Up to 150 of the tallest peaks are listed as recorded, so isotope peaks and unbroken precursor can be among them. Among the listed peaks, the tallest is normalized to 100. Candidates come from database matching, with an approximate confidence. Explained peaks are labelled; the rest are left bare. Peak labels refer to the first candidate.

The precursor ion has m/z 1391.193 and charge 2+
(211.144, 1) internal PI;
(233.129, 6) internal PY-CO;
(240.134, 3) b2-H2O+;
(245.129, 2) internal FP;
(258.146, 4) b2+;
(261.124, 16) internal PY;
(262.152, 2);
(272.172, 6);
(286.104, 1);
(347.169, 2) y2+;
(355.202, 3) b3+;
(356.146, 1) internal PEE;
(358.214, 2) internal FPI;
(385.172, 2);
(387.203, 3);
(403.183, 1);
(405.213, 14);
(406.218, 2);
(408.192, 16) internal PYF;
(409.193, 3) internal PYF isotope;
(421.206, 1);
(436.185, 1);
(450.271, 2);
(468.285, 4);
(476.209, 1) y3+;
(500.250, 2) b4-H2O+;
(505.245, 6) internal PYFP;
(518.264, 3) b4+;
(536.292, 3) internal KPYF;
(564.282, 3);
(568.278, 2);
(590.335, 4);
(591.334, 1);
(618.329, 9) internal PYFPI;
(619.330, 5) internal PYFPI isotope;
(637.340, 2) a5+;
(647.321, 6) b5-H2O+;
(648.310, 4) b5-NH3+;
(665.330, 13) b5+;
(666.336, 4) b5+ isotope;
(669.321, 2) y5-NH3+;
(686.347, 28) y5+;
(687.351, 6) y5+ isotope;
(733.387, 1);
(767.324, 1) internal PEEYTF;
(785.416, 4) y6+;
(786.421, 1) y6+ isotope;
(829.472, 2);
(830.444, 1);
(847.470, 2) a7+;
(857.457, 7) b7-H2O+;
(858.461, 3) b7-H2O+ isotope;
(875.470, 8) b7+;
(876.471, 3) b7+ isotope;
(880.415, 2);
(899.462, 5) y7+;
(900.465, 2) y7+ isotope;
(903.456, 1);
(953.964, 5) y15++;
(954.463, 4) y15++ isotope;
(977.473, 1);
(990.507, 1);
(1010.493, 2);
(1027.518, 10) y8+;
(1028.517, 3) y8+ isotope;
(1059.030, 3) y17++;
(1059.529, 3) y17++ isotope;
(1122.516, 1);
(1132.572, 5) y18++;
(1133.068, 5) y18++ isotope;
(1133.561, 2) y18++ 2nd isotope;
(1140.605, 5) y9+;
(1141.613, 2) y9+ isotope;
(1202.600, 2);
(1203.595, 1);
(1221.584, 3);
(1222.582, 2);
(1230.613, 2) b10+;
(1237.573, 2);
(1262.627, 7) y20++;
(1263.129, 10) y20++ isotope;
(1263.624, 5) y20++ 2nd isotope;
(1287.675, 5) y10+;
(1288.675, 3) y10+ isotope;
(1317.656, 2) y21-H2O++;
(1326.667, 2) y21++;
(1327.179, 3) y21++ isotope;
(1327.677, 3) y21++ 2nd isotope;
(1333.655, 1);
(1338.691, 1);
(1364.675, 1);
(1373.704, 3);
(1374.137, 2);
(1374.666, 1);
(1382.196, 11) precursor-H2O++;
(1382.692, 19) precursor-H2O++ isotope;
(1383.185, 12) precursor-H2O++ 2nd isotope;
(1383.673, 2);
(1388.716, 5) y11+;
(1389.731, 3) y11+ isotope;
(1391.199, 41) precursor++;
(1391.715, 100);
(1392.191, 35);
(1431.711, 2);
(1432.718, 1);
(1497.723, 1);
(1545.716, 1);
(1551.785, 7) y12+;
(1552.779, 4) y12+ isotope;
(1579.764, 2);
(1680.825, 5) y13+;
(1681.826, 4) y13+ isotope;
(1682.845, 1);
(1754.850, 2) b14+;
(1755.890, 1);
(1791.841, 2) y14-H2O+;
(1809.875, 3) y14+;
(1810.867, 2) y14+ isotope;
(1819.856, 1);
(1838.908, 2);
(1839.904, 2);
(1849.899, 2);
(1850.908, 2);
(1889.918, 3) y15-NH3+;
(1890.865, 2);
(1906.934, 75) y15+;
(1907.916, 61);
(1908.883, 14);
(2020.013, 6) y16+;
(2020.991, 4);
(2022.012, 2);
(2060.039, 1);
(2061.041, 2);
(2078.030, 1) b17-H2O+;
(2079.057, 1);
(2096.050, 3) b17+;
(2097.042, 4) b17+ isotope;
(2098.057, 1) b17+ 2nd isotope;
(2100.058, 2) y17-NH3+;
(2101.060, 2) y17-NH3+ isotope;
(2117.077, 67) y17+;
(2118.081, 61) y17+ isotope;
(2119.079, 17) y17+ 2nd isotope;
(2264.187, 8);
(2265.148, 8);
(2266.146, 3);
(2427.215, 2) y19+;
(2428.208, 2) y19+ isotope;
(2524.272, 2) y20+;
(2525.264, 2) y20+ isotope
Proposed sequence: EKPYFPIPEEYTFIQNVPLED[Carbamidomethyl]R
Probability: 0.65
Also possible: EKPYFPIPEEYTFIQNVPLE[Carbamidomethyl]DR - 0.05; another sequence or form - 0.30
The site of the modification is ambiguous.
Measured neutral mass: 2780.371 Da

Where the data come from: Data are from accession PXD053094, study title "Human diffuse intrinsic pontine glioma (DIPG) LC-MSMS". The analysed material came from Homo sapiens. Whole-cell lysates of DIPG cells immunoprecipitated with anti-Flag affinity gel, eluates run on SDS-PAGE, Coomassie-stained bands excised, in-gel digested and analysed by LC-MS/MS on a Q Exactive HF; database search against human UniProt at 1% FDR. The sample: material: anti-Flag immunoprecipitate from whole-cell lysate; extract: Flag affinity pull-down, SDS-PAGE gel bands. Cleaved with trypsin. The spectra come from Q Exactive HF, and fragmentation was by HCD.